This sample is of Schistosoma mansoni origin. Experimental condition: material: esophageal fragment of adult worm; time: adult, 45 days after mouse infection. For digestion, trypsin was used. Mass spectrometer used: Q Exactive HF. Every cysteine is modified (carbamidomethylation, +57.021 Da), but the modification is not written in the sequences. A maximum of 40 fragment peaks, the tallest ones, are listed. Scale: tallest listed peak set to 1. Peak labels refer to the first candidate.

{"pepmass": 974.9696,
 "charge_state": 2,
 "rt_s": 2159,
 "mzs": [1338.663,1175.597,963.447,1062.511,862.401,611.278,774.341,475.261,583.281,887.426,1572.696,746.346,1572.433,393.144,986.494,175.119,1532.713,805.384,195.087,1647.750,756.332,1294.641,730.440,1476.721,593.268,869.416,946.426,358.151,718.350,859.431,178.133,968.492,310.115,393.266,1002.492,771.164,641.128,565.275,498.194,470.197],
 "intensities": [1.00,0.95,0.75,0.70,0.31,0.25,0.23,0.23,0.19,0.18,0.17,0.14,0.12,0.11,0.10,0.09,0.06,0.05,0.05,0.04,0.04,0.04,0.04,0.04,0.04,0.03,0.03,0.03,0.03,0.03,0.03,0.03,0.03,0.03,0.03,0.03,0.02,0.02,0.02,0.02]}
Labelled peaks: y1 at 175.119, y4 at 475.261, y6 at 718.350, y7 at 805.384, y8 at 862.401, y9 at 963.447, y10 at 1062.511, y11 at 1175.597, y12 at 1338.663, b6 at 611.278, b7 at 774.341, b8 at 887.426, b9 at 986.494, y9-NH3 at 946.426, b6-H2O at 593.268, b7-H2O at 756.332, b8-H2O at 869.416, b9-H2O at 968.492, a6 at 583.281, a7 at 746.346, a8 at 859.431, int. GH at 195.087, int. DGH at 310.115, int. GHY at 358.151
Rank 1: LSTDGHYLVTGSQDQTAR - 99%
Modifications: none; Molecular formula: C81H129N25O31; Precursor error: -2.0 ppm; Matched intensity: 87%; Bonds covered: 9 of 17; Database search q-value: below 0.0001; Residues the ladder does not order: L1-H6, Q13-D14, Q15-A17